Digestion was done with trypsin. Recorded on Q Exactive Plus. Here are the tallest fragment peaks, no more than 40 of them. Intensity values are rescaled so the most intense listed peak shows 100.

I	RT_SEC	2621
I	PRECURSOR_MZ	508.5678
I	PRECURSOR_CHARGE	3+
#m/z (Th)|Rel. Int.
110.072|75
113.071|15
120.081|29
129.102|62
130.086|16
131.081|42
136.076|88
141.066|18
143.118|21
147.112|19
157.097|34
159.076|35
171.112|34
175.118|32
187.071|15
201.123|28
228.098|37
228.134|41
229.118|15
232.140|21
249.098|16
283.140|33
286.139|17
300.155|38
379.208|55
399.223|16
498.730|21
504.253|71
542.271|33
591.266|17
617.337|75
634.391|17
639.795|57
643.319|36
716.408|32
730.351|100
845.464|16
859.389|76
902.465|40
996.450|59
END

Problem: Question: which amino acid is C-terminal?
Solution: The residue is arginine (R).

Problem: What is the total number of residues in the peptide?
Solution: Residues: 14.

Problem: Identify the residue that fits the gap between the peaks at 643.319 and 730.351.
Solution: That is a gap of 87.032, so it matches serine (S) (residue mass 87.032).

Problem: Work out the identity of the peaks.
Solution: 110.072 is imm(H), 120.081 is imm(F), 131.081 is a2, 136.076 is imm(Y), 141.066 is b2-H2O, 159.076 is b2, 175.118 is y1, 228.098 is b3-H2O, 232.140 is y2, 283.140 is internal PGQ, 379.208 is y3, 498.730 is y8^2+, 542.271 is y4, 591.266 is y10^2+, 639.795 is y11^2+, 643.319 is y5, 730.351 is y6, 859.389 is y7, 996.450 is y8

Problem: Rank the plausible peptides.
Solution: ASSPGQHESTYFGR
Certainty: near certain